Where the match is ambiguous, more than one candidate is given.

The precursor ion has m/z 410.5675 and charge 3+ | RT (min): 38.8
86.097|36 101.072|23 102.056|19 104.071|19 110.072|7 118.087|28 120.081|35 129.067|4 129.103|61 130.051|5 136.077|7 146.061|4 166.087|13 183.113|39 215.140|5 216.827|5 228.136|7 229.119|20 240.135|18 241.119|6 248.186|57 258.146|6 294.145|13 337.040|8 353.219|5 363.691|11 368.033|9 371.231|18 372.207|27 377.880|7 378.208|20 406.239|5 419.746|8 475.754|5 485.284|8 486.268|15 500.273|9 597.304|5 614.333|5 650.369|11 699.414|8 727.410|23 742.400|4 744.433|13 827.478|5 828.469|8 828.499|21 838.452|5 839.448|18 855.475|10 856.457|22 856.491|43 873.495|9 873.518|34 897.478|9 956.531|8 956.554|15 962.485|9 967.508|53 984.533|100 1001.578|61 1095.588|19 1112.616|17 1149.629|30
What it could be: {"KELESRLQQV": "99%"}
Mods: none
Calculated mass: 1228.6776 Da
Share of listed intensity explained: 31%
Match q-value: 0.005
Protein: rRNA N(6)-adenosine-methyltransferase METTL5 (METTL5, Q9NRN9)
Organism: Homo sapiens
Measured neutral mass: 1228.681 Da
Residues whose order the peaks leave open: K1-E2, S5-R6
Peaks accounted for:
y1 +V	118.09
b2 +KE	258.15
b3 +L	371.23
b4 +E	500.27
b6++ +SR	372.21
b7 +L	856.49
b9 +QQ	1112.62
y2-H2O	228.14
y2-NH3	229.12
b2-H2O	240.14
b2-NH3	241.12
b3-H2O	353.22
b6-NH3++	363.69
b7-H2O++	419.75
b9-NH3	1095.59
a7	828.50
SRLQ internal	485.28
LESR internal	486.27
imm(L/I)	86.10
imm(Q)	101.07
imm(E)	102.06

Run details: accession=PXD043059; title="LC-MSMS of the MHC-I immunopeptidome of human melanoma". The sample analysed here came from Homo sapiens. Experimental condition: extract: MHC class I immunoprecipitated peptides. Undigested sample; no protease applied. Note that the instrument was orbitrap.